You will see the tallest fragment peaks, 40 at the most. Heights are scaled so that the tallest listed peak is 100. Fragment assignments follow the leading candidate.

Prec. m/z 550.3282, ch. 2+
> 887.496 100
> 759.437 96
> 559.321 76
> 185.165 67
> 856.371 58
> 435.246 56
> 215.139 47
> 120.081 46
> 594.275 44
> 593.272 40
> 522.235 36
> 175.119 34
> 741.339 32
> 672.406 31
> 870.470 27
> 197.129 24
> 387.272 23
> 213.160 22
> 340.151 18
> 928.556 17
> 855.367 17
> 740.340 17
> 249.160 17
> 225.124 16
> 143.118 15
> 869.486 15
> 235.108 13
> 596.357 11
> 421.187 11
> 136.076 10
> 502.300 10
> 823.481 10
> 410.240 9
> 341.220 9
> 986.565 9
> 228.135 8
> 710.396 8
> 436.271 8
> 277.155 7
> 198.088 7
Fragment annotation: 175.119 y1 +R, 387.272 y3 +LV, 502.300 y4 +D, 559.321 y5 +G, 672.406 y6 +I, 759.437 y7 +S, 887.496 y8 +Q, 986.565 y9 +V, 213.160 b2 +LV, 341.220 b3 +Q, 869.486 y8-H2O, 870.470 y8-NH3, 435.246 y8-H2O++, 410.240 b4-H2O, 185.165 a2, 228.135 internal VQ
ID: LVQSIGDLVR
Assignment confidence: near certain
Modified residues: none; Molecular formula: C48H86N14O15; Calculated monoisotopic mass: 1098.6397 Da; Error: +1.9 ppm; Explained intensity: 53%; Cleavages seen: 8 of 9; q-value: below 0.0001; Measured neutral mass: 1098.642 Da; Residues the ladder does not order: L8-V9
Looks chimeric with: ELDFATMDR/2 at m/z 549.25, with 421.187 y3, 522.235 y4, 593.272 y5, 740.340 y6, 855.367 y7

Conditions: The sample analysed here came from Moorella thermoacetica ATCC 39073. Sample conditions: strain: ATCC 39073. The protease here was trypsin. MS instrument: Orbitrap Fusion Lumos | fragmentation: HCD.